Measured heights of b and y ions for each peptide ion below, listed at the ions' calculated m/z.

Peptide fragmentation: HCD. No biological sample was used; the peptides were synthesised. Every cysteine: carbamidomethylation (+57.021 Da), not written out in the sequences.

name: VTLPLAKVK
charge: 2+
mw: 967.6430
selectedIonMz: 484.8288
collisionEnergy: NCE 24
peak_list:
  869.582: 10.0  # y8
  822.545: 3.0  # b8
  768.534: 27.0  # y7
  655.450: 100.0  # y6
  558.397: 3.0  # y5
  445.313: 3.0  # y4
  435.295: 8.0  # y8(2+)
  384.771: 31.0  # y7(2+)
  328.229: 19.0  # y6(2+)
  314.207: 2.0  # b3
  201.123: 20.0  # b2
  147.113: 2.0  # y1

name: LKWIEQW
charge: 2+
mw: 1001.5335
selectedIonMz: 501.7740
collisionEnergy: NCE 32
peak_list:
  889.457: 16.0  # y6
  798.451: 18.0  # b6
  670.392: 14.0  # b5
  541.350: 19.0  # b4
  428.266: 41.0  # b3
  333.156: 12.0  # y2
  242.186: 32.0  # b2
  205.097: 100.0  # y1

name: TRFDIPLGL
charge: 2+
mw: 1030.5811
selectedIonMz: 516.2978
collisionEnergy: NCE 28
peak_list:
  900.494: 33.0  # b8
  843.472: 76.0  # b7
  730.388: 2.0  # b6
  633.336: 100.0  # b5
  520.251: 34.0  # b4
  450.751: 6.0  # b8(2+)
  422.240: 2.0  # b7(2+)
  399.260: 36.0  # y4
  365.698: 35.0  # b6(2+)
  317.171: 2.0  # b5(2+)
  302.207: 3.0  # y3
  189.123: 56.0  # y2
  132.102: 20.0  # y1

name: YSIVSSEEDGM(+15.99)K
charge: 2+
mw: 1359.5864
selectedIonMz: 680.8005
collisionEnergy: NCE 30
peak_list:
  1197.530: 10.0  # y11
  1110.498: 13.0  # y10
  997.414: 57.0  # y9
  898.346: 100.0  # y8
  811.314: 25.0  # y7
  724.282: 9.0  # y6
  595.239: 7.0  # y5
  466.197: 3.0  # y4
  463.255: 6.0  # b4
  364.187: 20.0  # b3
  351.170: 13.0  # y3
  294.148: 2.0  # y2
  251.103: 30.0  # b2
  147.113: 5.0  # y1

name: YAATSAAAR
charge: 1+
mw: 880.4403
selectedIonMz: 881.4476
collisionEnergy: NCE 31
peak_list:
  718.384: 7.0  # y8
  647.347: 9.0  # y7
  636.299: 20.0  # b7
  576.310: 7.0  # y6
  565.262: 24.0  # b6
  494.225: 16.0  # b5
  475.262: 15.0  # y5
  407.193: 14.0  # b4
  388.230: 16.0  # y4
  317.193: 12.0  # y3
  306.145: 14.0  # b3
  246.156: 11.0  # y2
  235.108: 12.0  # b2
  175.119: 100.0  # y1

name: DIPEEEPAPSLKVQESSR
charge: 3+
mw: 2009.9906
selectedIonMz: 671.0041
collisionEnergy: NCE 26
peak_list:
  891.947: 100.0  # y16(2+)
  843.421: 21.4  # y15(2+)
  778.899: 42.9  # y14(2+)
  714.378: 14.3  # y13(2+)
  705.353: 14.3  # y6
  649.857: 71.4  # y12(2+)
  565.812: 21.4  # y10(2+)
  229.118: 14.3  # b2

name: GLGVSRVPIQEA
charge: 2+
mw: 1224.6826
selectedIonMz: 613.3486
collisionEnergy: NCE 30
peak_list:
  1055.584: 62.7  # y10
  1007.600: 84.0  # b10
  998.563: 11.7  # y9
  899.495: 89.4  # y8
  879.541: 100.0  # b9
  766.457: 7.4  # b8
  669.404: 84.0  # b7
  656.361: 7.4  # y6
  570.336: 37.2  # b6
  568.825: 19.2  # b11(2+)
  557.293: 47.9  # y5
  504.303: 33.0  # b10(2+)
  460.240: 6.4  # y4
  440.274: 6.4  # b9(2+)
  383.732: 16.0  # b8(2+)
  347.156: 29.8  # y3
  327.203: 27.7  # b4
  228.134: 47.9  # b3
  219.098: 14.9  # y2
  171.113: 46.8  # b2

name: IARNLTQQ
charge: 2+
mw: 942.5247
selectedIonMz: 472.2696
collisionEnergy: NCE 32
peak_list:
  830.448: 30.0  # y7
  797.463: 81.0  # b7
  759.411: 15.0  # y6
  669.404: 91.0  # b6
  568.357: 42.0  # b5
  455.272: 33.0  # b4
  341.230: 20.0  # b3
  335.206: 16.0  # b6(2+)
  275.135: 9.0  # y2
  185.128: 9.0  # b2
  147.076: 100.0  # y1

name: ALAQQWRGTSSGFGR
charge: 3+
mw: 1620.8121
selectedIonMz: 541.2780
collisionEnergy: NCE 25
peak_list:
  775.895: 3.0  # y14(2+)
  768.363: 2.0  # y8
  719.353: 100.0  # y13(2+)
  711.342: 3.0  # y7
  683.834: 25.0  # y12(2+)
  619.805: 22.0  # y11(2+)
  610.294: 3.0  # y6
  555.776: 13.0  # y10(2+)
  523.262: 2.0  # y5
  462.736: 4.0  # y9(2+)
  436.230: 2.0  # y4
  384.224: 1.0  # b4
  256.166: 3.0  # b3
  185.128: 19.0  # b2

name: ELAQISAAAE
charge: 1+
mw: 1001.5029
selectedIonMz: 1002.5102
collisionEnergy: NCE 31
peak_list:
  784.420: 12.0  # b8
  713.383: 13.0  # b7
  642.346: 11.0  # b6
  561.288: 8.0  # y6
  555.314: 31.0  # b5
  442.230: 100.0  # b4
  314.171: 46.0  # b3
  243.134: 43.0  # b2

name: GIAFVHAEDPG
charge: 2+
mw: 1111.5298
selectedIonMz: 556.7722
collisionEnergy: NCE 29
peak_list:
  942.432: 33.0  # y9
  940.452: 51.0  # b9
  871.394: 13.0  # y8
  825.425: 10.0  # b8
  724.326: 9.0  # y7
  696.383: 6.0  # b7
  625.346: 7.0  # b6
  625.258: 9.0  # y6
  488.287: 2.0  # b5
  471.719: 2.0  # y9(2+)
  389.218: 3.0  # b4
  288.119: 15.0  # y3
  242.150: 16.0  # b3
  173.092: 100.0  # y2
  171.113: 37.0  # b2

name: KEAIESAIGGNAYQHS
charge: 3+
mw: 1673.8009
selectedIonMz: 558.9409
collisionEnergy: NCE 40
peak_list:
  956.505: 3.0  # b10
  946.438: 4.0  # y9
  842.462: 4.0  # b8
  833.354: 44.0  # y8
  776.332: 10.0  # y7
  729.378: 74.0  # b7
  719.311: 5.0  # y6
  658.341: 28.0  # b6
  605.268: 16.0  # y5
  571.309: 18.0  # b5
  534.231: 29.0  # y4
  442.266: 20.0  # b4
  371.167: 22.0  # y3
  329.182: 15.0  # b3
  258.145: 15.0  # b2
  243.109: 100.0  # y2
  186.087: 4.0  # y3(2+)
  106.050: 11.0  # y1